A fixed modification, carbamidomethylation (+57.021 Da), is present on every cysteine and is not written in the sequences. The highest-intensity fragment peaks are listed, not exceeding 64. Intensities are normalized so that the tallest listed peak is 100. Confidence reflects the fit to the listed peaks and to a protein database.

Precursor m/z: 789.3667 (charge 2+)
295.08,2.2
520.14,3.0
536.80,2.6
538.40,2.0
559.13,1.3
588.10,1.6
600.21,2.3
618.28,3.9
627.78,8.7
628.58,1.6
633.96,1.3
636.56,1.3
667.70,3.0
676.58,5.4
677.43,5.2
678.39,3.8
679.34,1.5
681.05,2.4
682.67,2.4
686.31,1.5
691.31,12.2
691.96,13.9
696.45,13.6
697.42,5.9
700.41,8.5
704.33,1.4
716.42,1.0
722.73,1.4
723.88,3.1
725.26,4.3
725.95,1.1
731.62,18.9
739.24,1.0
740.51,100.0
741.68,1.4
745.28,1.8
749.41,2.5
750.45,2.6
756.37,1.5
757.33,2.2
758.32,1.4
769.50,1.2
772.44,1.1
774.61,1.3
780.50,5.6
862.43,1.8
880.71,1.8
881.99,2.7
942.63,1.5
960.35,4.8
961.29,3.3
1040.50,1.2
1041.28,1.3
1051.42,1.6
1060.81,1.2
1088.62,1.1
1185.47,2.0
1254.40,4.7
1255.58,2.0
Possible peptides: no confident match
Precursor neutral mass: 1576.719 Da

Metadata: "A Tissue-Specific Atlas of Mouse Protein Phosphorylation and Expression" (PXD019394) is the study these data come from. The origin of the sample is Mus musculus. The sample: run type: fraction series; material: testis; extract: phosphopeptides, SCX-IMAC enrichment; fraction: 11. The digestion used trypsin. MS instrument: LTQ Orbitrap | fragmentation: CID. Low-resolution MS/MS; allow 0.5 m/z on fragment masses.